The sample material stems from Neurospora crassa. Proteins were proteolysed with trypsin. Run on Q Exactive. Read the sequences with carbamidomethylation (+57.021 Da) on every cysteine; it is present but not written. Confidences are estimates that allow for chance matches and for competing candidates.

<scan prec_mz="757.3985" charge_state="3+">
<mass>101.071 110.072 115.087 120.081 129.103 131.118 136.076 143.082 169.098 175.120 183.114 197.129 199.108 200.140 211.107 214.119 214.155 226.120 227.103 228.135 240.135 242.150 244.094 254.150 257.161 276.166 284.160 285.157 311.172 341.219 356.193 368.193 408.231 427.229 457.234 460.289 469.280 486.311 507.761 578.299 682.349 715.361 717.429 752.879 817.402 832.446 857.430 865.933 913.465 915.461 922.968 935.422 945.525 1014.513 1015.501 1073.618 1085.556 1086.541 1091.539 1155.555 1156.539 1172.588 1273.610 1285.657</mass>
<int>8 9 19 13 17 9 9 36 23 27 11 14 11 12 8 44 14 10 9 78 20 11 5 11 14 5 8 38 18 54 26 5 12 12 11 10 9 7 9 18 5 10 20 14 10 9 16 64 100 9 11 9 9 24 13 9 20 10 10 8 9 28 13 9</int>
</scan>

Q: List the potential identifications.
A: AAAAAALPESNDDKLDKEIATR
Est. probability: 90%

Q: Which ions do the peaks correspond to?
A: 175.120 (y1); 276.166 (y2); 460.289 (y4); 717.429 (y6); 832.446 (y7); 945.525 (y8); 1073.618 (y9); 752.879 (y13(2+)); 817.402 (y14(2+)); 865.933 (y15(2+)); 143.082 (b2); 214.119 (b3); 285.157 (b4); 356.193 (b5); 427.229 (b6); 1285.657 (y11-18); 857.430 (y15-17(2+)); 913.465 (y16-18(2+)); 1091.539 (y21-17(2+)); 115.087 (a2); 257.161 (a4); 199.108 (internal PE-28); 227.103 (internal PE)